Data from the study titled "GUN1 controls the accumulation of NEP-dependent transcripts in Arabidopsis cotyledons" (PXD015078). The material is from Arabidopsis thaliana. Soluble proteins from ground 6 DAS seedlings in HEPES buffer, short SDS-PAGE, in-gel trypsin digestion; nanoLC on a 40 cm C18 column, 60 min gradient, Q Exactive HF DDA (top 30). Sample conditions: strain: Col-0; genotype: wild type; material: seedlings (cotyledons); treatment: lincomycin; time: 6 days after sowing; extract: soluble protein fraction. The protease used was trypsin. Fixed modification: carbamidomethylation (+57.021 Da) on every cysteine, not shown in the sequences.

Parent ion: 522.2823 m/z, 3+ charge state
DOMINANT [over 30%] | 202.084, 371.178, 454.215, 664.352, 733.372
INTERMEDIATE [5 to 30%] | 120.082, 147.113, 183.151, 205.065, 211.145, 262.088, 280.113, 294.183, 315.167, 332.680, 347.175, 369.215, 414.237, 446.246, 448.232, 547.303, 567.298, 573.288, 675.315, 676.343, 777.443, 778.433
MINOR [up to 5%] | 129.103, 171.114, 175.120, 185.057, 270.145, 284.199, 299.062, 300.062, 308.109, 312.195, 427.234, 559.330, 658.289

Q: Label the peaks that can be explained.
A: 147.113 y1 +K, 294.183 y2 +F, 454.215 y3 +C, 567.298 y4 +L, 664.352 y5 +P, 332.680 y5++, 777.443 y6 +I, 202.084 b2 +SN, 315.167 b3 +L, 414.237 b4 +V, 675.315 b7 +GM[+15.9949]G, 129.103 y1-H2O, 185.057 b2-NH3, 658.289 b7-NH3, 171.114 internal-GI, 183.151 internal-IP-CO, 205.065 internal-GM[+15.9949], 211.145 internal-IP, 262.088 internal-GM[+15.9949]G, 280.113 internal-CF-CO, 284.199 internal-GII, 308.109 internal-CF, 371.178 internal-PLC, 120.082 immonium F

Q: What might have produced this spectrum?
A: SNLVGM[+15.9949]GIIPLCFK, probability 0.99

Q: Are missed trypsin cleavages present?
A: Zero missed sites.